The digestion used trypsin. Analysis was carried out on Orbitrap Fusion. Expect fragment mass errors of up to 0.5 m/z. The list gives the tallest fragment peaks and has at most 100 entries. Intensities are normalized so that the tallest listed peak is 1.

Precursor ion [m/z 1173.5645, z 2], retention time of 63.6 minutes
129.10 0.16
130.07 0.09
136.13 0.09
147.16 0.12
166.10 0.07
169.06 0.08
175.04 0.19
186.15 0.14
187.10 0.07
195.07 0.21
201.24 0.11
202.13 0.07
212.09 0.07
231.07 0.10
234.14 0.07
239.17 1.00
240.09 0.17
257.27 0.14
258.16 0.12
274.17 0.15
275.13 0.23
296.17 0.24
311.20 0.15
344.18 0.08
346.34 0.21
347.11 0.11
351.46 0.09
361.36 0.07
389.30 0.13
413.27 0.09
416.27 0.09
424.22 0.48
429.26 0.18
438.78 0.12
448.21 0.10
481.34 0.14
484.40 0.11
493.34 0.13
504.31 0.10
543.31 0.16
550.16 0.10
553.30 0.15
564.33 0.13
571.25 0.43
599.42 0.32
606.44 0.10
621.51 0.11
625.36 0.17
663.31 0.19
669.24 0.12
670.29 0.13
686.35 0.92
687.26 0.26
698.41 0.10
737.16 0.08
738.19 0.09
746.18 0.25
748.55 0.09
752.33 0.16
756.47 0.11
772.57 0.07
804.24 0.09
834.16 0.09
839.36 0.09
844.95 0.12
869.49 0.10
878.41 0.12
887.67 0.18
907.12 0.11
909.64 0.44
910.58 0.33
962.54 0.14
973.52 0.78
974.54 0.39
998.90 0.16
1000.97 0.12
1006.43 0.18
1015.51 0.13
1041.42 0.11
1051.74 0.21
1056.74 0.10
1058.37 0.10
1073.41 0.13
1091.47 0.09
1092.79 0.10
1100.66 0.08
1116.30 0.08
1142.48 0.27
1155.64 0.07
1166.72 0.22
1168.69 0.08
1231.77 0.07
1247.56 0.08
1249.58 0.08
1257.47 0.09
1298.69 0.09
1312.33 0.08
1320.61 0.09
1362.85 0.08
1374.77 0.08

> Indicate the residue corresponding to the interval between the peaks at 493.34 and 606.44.
Delta = 113.10; match: leucine or isoleucine (L/I) (residue mass 113.08).

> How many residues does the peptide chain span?
22 residues in total.

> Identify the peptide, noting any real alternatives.
THGQFDPTTMGTVPNVGLM(ox)AQK - high

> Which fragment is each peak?
y1-H2O+ (129.10), y1+ (147.16), b2+ (239.17), y2-H2O+ (257.27), y2+ (275.13), b3+ (296.17), y3+ (346.34), b4+ (424.22), y4+ (493.34), a5+ (543.31), b5-H2O+ (553.30), b5+ (571.25), y5+ (606.44), y6+ (663.31), b6-NH3+ (669.24), b6+ (686.35), b6+ isotope (687.26), y9+ (973.52), y9+ isotope (974.54)